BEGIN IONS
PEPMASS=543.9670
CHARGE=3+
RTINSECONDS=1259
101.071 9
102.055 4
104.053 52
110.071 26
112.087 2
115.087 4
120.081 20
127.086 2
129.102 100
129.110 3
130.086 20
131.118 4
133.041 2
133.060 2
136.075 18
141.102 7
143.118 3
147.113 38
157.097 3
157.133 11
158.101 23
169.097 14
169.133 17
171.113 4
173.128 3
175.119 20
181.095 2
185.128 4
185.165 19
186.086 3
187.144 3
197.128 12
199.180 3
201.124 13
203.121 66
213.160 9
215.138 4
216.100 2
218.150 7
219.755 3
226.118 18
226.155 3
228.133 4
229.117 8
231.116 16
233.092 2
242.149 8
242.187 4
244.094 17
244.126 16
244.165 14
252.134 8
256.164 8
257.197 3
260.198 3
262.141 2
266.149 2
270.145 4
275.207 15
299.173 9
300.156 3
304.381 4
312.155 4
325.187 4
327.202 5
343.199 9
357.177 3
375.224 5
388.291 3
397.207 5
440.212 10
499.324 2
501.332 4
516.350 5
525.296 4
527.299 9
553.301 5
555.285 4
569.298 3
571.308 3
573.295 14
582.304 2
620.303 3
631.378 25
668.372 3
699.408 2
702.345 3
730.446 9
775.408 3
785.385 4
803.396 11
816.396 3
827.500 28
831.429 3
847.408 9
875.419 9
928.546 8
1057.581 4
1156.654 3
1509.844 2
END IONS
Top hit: MVDKVETPVDQIKK (99%)
Modifications: none
Elemental formula: C71H124N18O23S
Theoretical neutral mass: 1628.8807 Da
Error: -1.0 ppm
Bonds covered: 11 of 13
Observed mass: 1628.879 Da
Order taken from the database: M1-V2, D3-K4
Assignments:
ion	m/z
immonium Q	101.071
immonium E	102.055
immonium M	104.053
y1-H2O	129.102
y1-NH3	130.086
y1	147.113
a2	203.121
b2	231.116
y2-H2O	257.197
y2	275.207
internal PVD	312.155
internal VDK	343.199
internal DQI	357.177
y3	388.291
internal PVDQ	440.212
y4-NH3	499.324
y4	516.350
internal PVDQI	553.301
y5	631.378
b6	702.345
y6	730.446
b7-H2O	785.385
b7	803.396
y7	827.500
y8	928.546
y9	1057.581
y10	1156.654

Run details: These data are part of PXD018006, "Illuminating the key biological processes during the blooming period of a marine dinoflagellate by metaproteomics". Sample organism: Prorocentrum donghaiense. Conditions of this sample: material: cells (field phytoplankton); setting: coastal sea, dinoflagellate bloom area; extract: tryptic peptides, high-pH reversed-phase fraction. The proteins had been digested by trypsin. Instrument: Q Exactive HF (fragmentation by HCD).